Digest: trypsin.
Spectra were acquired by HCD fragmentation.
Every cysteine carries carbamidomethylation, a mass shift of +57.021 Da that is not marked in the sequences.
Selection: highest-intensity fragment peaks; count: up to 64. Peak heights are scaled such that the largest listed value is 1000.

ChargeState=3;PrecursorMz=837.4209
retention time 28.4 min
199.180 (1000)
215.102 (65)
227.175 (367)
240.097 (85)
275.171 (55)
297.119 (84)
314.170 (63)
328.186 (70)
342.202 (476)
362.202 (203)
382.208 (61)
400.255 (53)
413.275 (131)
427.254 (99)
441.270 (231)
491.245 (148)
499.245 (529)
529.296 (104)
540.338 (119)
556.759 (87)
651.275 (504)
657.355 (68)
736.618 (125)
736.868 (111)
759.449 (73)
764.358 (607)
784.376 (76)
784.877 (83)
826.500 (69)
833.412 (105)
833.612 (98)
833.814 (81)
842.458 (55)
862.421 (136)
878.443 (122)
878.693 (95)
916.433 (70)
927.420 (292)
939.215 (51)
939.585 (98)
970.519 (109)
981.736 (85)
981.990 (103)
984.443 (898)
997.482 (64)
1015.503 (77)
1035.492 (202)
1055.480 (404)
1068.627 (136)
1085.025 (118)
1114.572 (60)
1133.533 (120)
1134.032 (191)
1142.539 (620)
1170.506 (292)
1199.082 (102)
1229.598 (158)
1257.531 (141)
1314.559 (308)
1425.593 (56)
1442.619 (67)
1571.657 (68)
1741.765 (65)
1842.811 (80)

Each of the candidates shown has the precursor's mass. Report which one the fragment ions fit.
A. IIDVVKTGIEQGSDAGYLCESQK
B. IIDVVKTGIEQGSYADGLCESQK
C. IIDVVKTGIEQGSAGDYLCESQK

Chosen: A (IIDVVKTGIEQGSDAGYLCESQK). How many b and y ions match? 26 for A, 23 for B and 24 for C.

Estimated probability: 0.99
Peak annotations: 199.18 is a2, 215.10 is int DV, 227.18 is b2, 275.17 is y2, 314.17 is int DVV, 328.19 is int IDV, 342.20 is b3, 362.20 is y3, 400.26 is int KTGI, 413.28 is a4, 427.25 is int IDVV, 441.27 is b4, 491.25 is y4, 540.34 is b5, 651.28 is y5, 764.36 is y6, 826.50 is b8, 927.42 is y7, 939.59 is b9, 984.44 is y8, 1035.49 is y19^2, 1055.48 is y9, 1068.63 is b10, 1085.03 is y20^2, 1133.53 is y21-H2O^2, 1134.03 is y21-NH3^2, 1142.54 is y21^2, 1170.51 is y10, 1199.08 is y22^2, 1257.53 is y11, 1314.56 is y12, 1425.59 is y13-NH3, 1442.62 is y13, 1571.66 is y14, 1741.77 is y16, 1842.81 is y17